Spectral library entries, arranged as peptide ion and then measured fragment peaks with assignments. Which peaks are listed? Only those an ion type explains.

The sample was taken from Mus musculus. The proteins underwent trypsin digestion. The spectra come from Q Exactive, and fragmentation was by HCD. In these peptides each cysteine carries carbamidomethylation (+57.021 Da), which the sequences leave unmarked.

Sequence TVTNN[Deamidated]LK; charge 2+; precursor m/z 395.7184
x=72.081 abundance=40 ann=immonium V
x=74.060 abundance=19 ann=a1
x=84.081 abundance=22 ann=immonium K-17
x=86.097 abundance=42 ann=immonium L/I
x=129.102 abundance=27 ann=y1-18
x=130.086 abundance=9 ann=y1-17
x=147.112 abundance=16 ann=y1
x=173.128 abundance=100 ann=a2
x=201.123 abundance=12 ann=b2
x=216.097 abundance=3 ann=int(TN)
x=260.196 abundance=17 ann=y2
x=331.124 abundance=21 ann=int(TNN[Deamidated])
x=375.222 abundance=4 ann=y3
x=444.207 abundance=3 ann=int(TNN[Deamidated]L)
x=489.265 abundance=4 ann=y4
x=573.285 abundance=3 ann=y5-17
x=590.313 abundance=27 ann=y5
Assignment confidence: 98%

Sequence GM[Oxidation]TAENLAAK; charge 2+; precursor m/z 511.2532
x=84.045 abundance=34 ann=immonium E-18
x=84.081 abundance=75 ann=immonium K-17
x=86.097 abundance=100 ann=immonium L/I
x=102.055 abundance=16 ann=immonium E
x=129.102 abundance=65 ann=y1-18
x=130.086 abundance=41 ann=y1-17
x=141.065 abundance=30 ann=b2-64
x=147.112 abundance=39 ann=y1
x=205.064 abundance=63 ann=b2
x=218.149 abundance=35 ann=y2
x=288.100 abundance=13 ann=b3-18
x=289.187 abundance=24 ann=y3
x=306.113 abundance=12 ann=b3
x=402.270 abundance=11 ann=y4
x=479.253 abundance=19 ann=precursor-64(2+)
x=516.313 abundance=12 ann=y5
x=627.349 abundance=12 ann=y6-18
x=645.357 abundance=20 ann=y6
x=716.388 abundance=37 ann=y7
x=817.438 abundance=68 ann=y8
Assignment confidence: 99%

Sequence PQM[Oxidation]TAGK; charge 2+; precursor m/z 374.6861
x=70.066 abundance=100 ann=immonium P
x=84.045 abundance=2 ann=immonium Q-17
x=84.081 abundance=25 ann=immonium K-17
x=101.071 abundance=3 ann=immonium Q
x=129.102 abundance=24 ann=y1-18
x=130.086 abundance=14 ann=y1-17
x=147.112 abundance=13 ann=y1
x=186.123 abundance=6 ann=y2-18
x=198.123 abundance=8 ann=a2
x=204.134 abundance=15 ann=y2
x=226.118 abundance=17 ann=b2
x=249.090 abundance=3 ann=int(M[Oxidation]T)
x=275.170 abundance=8 ann=y3
x=276.100 abundance=2 ann=int(QM[Oxidation])
x=317.155 abundance=3 ann=y6-18(2+)
x=342.687 abundance=22 ann=precursor-64(2+)
x=359.192 abundance=2 ann=y4-17
x=366.173 abundance=4 ann=precursor-17(2+)
x=459.255 abundance=12 ann=y5-64
x=474.201 abundance=2 ann=b4
x=523.253 abundance=6 ann=y5
x=587.314 abundance=6 ann=y6-64
x=634.286 abundance=3 ann=y6-17
x=651.312 abundance=3 ann=y6
Assignment confidence: 99%